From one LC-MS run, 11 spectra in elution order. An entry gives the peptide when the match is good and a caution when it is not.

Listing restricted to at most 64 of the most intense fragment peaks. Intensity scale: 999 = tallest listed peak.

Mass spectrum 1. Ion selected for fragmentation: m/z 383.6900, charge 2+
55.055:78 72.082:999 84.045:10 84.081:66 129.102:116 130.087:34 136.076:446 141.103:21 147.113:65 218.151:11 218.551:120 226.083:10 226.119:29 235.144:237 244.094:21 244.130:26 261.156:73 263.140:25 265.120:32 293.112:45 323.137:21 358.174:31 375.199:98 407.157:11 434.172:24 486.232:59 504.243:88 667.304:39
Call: no reliable match

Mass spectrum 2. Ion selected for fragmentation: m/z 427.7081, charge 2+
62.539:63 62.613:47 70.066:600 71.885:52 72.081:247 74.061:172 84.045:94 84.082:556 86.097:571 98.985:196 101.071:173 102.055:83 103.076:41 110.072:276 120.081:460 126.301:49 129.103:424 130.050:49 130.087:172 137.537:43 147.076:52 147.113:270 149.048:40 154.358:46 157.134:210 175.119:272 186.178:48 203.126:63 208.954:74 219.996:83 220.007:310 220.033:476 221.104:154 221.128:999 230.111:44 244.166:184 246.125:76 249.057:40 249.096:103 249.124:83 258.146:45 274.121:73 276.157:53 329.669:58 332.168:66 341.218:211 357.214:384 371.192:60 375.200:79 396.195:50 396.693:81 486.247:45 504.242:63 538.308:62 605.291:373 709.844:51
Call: no reliable match

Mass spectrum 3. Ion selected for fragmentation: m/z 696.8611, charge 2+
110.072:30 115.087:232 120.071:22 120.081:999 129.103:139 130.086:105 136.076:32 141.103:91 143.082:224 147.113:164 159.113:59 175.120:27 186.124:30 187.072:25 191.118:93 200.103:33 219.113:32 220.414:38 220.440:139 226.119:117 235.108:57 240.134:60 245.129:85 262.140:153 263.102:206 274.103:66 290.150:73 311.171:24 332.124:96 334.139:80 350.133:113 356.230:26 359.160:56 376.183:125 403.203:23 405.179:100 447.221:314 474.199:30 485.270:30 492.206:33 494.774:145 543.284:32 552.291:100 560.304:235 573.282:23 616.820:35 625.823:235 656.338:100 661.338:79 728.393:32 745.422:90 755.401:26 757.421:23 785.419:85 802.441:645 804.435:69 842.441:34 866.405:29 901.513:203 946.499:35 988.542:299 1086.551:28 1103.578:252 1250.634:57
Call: KM(ox)EQKATVAQDK, 0.45
Assignments: y9 = 988.542 | y5 = 560.304 | y1 = 147.113 | y2 = 262.140 | y9^2+ = 494.774 | y1-18 = 129.103 | y1-17 = 130.086 | b3 = 405.179 | b5 = 661.338 | y5-17 = 543.284

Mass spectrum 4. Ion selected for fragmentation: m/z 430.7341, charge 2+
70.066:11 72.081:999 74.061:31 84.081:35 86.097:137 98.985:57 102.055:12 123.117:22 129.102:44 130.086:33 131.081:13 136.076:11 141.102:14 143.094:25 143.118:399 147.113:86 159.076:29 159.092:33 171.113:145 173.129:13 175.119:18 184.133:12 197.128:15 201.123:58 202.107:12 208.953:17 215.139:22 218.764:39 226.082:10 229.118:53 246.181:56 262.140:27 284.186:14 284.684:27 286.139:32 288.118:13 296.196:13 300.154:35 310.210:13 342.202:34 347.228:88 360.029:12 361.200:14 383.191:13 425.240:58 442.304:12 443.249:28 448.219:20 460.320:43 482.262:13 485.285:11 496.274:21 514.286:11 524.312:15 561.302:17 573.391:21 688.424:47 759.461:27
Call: AVELWDK, 0.55
Assignments: imm(V) = 72.081 | a2 = 143.118 | b2 = 171.113 | imm(L/I) = 86.097 | y1 = 147.113 | int(VE-28) = 201.123 | int(VE) = 229.118 | y1-18 = 129.102 | b3 = 300.154 | imm(K-17) = 84.081 | int(VEL) = 342.202 | imm(W) = 159.092 | y1-17 = 130.086 | y2 = 262.140 | y3 = 448.219 | y4 = 561.302 | imm(E) = 102.055
Likely interfering peptide: VADILTVK/2 at m/z 429.77, with y2 = 246.181 | b3 = 286.139 | y3 = 347.228 | y6 = 688.424 | y7 = 759.461

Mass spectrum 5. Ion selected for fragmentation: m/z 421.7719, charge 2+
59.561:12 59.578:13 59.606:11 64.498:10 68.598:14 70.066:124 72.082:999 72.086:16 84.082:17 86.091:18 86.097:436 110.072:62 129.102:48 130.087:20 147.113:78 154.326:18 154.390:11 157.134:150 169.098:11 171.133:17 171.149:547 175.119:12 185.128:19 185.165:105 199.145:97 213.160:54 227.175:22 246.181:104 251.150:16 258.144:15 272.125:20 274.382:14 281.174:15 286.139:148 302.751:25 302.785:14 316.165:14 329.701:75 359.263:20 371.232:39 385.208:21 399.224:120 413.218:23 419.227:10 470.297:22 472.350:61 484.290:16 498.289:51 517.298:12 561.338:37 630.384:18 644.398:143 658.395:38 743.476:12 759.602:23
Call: VVGDLLVK, 0.90
Precursor mass error: +2.3 ppm
Explained intensity: 76%
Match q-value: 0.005
Stretches of unproven order: G3-D4
Assignments: imm(V) = 72.082 | a2 = 171.149 | imm(L/I) = 86.097 | int(GDL) = 286.139 | y6 = 644.398 | int(GDLL) = 399.224 | int(LV-28) = 185.165 | y2 = 246.181 | b2 = 199.145 | y1 = 147.113 | y4 = 472.350 | int(LV) = 213.160 | y1-18 = 129.102 | int(LL) = 227.175 | int(VGDL) = 385.208 | int(VGD) = 272.125 | y3 = 359.263 | y1-17 = 130.087 | imm(K-17) = 84.082 | y7 = 743.476

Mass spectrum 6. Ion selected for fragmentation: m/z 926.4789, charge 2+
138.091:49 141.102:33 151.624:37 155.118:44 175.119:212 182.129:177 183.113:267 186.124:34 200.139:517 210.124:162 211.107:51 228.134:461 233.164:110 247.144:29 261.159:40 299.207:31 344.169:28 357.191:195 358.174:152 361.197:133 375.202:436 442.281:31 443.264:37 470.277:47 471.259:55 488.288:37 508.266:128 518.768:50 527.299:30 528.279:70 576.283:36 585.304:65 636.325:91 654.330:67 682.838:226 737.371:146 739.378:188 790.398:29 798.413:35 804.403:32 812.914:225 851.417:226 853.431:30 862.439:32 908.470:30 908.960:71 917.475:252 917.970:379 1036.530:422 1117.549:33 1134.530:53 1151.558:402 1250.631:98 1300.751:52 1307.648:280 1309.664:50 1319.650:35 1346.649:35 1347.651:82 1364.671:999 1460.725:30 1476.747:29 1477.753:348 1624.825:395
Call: none found

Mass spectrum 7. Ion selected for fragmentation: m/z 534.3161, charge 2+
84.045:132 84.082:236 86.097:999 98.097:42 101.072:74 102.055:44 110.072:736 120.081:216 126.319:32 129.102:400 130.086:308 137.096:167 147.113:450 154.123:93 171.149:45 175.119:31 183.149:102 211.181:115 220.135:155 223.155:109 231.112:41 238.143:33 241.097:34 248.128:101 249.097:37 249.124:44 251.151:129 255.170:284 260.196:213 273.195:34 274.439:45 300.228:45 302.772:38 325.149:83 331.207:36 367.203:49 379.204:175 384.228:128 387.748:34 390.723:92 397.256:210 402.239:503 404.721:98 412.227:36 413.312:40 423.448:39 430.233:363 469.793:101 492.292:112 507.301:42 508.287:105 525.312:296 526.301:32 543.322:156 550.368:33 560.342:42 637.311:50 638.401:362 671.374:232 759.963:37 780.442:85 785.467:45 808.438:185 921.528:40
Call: VSDLKQHLK, 0.15 or VSDKLQHLK, 0.10
Assignments (top candidate): imm(L/I) = 86.097 | imm(H) = 110.072 | y1 = 147.113 | y1-18 = 129.102 | y1-17 = 130.086 | y4 = 525.312 | imm(K-17) = 84.082 | b6 = 671.374 | y2 = 260.196 | y3 = 397.256 | b7 = 808.438 | b5 = 543.322 | imm(Q-17) = 84.045 | int(HL) = 251.151 | int(HL-28) = 223.155 | y4-17 = 508.287 | b7^2+ = 404.721 | a7 = 780.442 | imm(Q) = 101.072 | b8 = 921.528

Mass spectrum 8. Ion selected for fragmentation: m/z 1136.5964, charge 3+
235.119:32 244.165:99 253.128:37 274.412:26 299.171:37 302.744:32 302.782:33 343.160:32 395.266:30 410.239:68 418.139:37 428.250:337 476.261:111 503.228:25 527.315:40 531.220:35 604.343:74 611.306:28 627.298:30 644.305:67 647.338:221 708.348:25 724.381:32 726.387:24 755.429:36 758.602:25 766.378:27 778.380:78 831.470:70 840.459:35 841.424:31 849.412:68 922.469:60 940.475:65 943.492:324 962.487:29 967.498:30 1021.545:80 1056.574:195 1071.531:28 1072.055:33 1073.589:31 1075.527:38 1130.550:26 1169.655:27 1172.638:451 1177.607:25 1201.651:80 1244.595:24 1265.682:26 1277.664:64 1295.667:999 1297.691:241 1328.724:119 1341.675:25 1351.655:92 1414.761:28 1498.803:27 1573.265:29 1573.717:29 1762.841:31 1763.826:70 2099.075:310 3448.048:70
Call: unknown

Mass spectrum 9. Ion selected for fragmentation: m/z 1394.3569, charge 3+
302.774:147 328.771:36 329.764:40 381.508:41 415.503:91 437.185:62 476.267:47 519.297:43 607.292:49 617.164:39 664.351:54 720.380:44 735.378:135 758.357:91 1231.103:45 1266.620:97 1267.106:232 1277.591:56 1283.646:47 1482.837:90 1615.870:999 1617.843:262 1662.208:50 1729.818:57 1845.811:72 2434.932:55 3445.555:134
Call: no peptide assigned

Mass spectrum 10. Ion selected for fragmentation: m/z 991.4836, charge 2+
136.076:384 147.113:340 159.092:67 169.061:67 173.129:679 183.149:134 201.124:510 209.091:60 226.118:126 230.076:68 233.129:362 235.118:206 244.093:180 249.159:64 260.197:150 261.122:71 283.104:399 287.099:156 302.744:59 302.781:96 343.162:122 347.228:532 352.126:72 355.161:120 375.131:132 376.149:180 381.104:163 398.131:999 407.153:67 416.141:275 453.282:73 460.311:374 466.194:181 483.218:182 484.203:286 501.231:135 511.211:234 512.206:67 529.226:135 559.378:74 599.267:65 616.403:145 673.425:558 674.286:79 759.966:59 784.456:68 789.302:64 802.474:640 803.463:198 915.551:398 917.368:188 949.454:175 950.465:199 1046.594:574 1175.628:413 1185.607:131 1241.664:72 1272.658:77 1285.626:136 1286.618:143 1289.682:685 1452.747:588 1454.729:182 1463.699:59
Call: no peptide assigned
Some peaks fit a peptide that may have been co-isolated: EGNDLYNEMIEGGVISLK/2 at m/z 990.99, with y1 = 147.113 | y2 = 260.197 | y3 = 347.228 | b4 = 416.141 | y4 = 460.311 | b5 = 529.226 | y5 = 559.378 | y6 = 616.403 | y7 = 673.425 | y9 = 915.551 | y10 = 1046.594 | y11 = 1175.628 | y12 = 1289.682 | y13 = 1452.747

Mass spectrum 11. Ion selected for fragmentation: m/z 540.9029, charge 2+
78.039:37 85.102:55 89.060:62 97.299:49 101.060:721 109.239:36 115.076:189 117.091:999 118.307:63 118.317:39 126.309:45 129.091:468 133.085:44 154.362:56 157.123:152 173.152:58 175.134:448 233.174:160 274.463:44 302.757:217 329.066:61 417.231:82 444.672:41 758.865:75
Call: not identified

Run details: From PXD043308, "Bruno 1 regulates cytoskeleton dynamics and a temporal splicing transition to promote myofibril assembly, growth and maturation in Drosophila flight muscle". Origin (species): Drosophila melanogaster. Experimental condition: material: flight muscle. Digest: trypsin. The fragmentation method was HCD, and the measurements were made on Q Exactive HF.